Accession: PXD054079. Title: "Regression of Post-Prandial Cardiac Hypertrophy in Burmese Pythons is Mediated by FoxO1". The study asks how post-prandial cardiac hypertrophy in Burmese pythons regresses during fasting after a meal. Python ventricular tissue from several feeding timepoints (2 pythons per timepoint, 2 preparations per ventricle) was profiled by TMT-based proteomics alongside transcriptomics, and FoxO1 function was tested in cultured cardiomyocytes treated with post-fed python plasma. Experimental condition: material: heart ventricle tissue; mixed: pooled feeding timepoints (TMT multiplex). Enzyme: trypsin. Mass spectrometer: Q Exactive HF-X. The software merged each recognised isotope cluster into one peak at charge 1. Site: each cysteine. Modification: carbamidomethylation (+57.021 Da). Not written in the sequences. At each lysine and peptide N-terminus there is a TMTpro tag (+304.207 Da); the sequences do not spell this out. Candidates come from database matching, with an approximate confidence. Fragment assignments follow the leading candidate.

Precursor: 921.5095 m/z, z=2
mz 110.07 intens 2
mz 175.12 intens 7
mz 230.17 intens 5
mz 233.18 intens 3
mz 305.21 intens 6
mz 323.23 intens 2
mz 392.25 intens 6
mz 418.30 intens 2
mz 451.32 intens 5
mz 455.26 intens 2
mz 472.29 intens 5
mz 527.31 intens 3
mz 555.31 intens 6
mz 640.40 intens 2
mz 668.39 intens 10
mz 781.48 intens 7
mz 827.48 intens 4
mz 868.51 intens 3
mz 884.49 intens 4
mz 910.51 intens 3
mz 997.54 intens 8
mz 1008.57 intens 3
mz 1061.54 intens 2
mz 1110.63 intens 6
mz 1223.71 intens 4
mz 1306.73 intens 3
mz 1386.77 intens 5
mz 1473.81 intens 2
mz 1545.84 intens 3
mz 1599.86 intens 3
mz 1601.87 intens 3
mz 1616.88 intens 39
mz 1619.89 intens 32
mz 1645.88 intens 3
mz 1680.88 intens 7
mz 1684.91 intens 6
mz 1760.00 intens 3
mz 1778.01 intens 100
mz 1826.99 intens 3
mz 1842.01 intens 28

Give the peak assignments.
y1 +R	175.12
y4 +PVT	472.29
y8	827.48
y10 +SM(+15.99)	1061.54
b1 +S	392.25
b2 +Y	555.31
b3 +L	668.39
b4 +L	781.48
b5 +S	868.51
y4-NH3	455.26
y9-CH4SO	910.51
y11-CH4SO	1110.63
y12-CH4SO	1223.71
y13-CH4SO	1386.77
b6-H2O	997.54
b7-CH4SO	1008.57
b10-CH4SO	1306.73
a2	527.31
a3	640.40
precursor	1842.01
tag ion	305.21

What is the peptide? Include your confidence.
SYLLSM(+15.99)GIANPVTR
Confidence in the match: 0.99